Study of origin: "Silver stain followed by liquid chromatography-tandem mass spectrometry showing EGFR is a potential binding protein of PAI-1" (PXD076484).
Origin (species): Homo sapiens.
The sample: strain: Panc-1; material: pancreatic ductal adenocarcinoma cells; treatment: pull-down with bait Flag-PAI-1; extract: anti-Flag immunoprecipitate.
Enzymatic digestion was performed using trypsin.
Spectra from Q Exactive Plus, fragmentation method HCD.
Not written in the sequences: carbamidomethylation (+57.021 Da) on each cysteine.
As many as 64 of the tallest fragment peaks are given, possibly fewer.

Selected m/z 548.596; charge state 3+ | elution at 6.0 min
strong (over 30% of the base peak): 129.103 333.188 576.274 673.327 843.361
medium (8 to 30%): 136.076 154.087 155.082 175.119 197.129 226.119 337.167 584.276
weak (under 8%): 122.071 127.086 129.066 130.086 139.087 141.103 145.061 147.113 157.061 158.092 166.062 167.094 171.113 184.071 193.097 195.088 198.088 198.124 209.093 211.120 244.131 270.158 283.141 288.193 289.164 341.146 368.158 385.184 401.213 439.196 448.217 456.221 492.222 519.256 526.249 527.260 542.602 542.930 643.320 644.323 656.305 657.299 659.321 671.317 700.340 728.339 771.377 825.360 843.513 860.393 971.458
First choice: [+42.0106]-ARDAAGSGDKPGADTGR (confidence 85%)
Intensity explained: 62%
Bond coverage: 14 of 16
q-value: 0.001
Source protein: Large ribosomal subunit protein mL53 (MRPL53, Q96EL3)
Protein's organism: Homo sapiens
Measured neutral mass: 1642.766 Da
Peak identities: int. PG-CO = 127.09; int. AG = 129.07; int. GS = 145.06; int. PG = 155.08; y1-NH3 = 158.09; y1 = 175.12; b3 2+ = 193.10; int. PGA = 226.12; int. DK = 244.13; b2 = 270.16; y3 = 333.19; y7 2+ = 337.17; int. PGAD = 341.15; b3-NH3 = 368.16; b3 = 385.18; y8 2+ = 401.21; b4-NH3 = 439.20; y4 = 448.22; b4 = 456.22; y5 = 519.26; b11-NH3 2+ = 526.25; b5 = 527.26; p-H2O 3+ = 542.60; p-NH3 3+ = 542.93; y6 = 576.27; b6 = 584.28; a7 = 643.32; b14 2+ = 656.31; b7 = 671.32; y7 = 673.33; a8 = 700.34; b8 = 728.34; b9-H2O = 825.36; b9 = 843.36; b10 = 971.46